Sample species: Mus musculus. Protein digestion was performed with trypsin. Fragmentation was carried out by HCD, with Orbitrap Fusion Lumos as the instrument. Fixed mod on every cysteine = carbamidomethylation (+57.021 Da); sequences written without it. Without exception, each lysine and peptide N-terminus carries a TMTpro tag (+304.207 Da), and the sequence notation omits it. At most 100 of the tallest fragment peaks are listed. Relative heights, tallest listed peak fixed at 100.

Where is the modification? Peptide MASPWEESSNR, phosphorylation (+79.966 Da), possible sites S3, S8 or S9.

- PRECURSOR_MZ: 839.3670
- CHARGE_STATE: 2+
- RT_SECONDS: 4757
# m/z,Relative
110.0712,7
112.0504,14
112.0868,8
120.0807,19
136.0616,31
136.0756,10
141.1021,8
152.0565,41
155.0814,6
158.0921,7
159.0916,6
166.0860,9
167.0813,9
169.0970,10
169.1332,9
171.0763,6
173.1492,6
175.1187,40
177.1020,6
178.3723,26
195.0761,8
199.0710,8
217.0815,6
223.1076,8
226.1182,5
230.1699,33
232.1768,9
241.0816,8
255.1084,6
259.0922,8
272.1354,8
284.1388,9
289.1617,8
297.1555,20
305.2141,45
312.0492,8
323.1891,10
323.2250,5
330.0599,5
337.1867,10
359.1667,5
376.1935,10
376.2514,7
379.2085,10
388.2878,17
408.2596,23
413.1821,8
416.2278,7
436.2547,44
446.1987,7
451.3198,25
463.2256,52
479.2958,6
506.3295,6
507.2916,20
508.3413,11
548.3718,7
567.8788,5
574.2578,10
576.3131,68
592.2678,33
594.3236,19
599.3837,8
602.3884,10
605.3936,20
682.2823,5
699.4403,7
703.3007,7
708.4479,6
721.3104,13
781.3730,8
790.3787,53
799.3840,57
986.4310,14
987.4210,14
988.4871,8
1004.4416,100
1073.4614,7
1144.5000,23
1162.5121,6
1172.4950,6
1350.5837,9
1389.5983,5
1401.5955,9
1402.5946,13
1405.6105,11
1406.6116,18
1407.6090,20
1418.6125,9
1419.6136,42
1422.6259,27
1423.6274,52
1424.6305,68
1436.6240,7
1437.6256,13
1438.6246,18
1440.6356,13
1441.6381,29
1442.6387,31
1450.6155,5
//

The ions y_4 at 463.2256, y_5 at 592.2678 and y_8 at 1004.4416 fit S3 and not S8. Placement on S3 fits y_4 at 463.2256, y_5 at 592.2678 and y_8 at 1004.4416; placement on S9 does not. Site: S3. Peptide: MAS(ph)PWEESSNR.

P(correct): 99%
Interpreted peaks:
immonium R-NH3: 112.0868
y_1-NH3: 158.0921
immonium W: 159.0916
y_1: 175.1187
y_2-NH3: 272.1354
y_2: 289.1617
whole tag: 305.2141
y_3-NH3: 359.1667
y_3: 376.1935
a_1: 408.2596
PWE internal: 413.1821
b_1: 436.2547
y_4-NH3: 446.1987
y_4: 463.2256
a_2: 479.2958
b_2: 507.2916
y_5-H2O: 574.2578
b_3-H3PO4: 576.3131
y_5: 592.2678
y_6-H2O: 703.3007
y_6: 721.3104
prec-H3PO4++: 790.3787
y_8-H2O: 986.4310
y_8-NH3: 987.4210
b_6-H3PO4: 988.4871
y_8: 1004.4416
y_9-H3PO4: 1073.4614
y_10-H3PO4: 1144.5000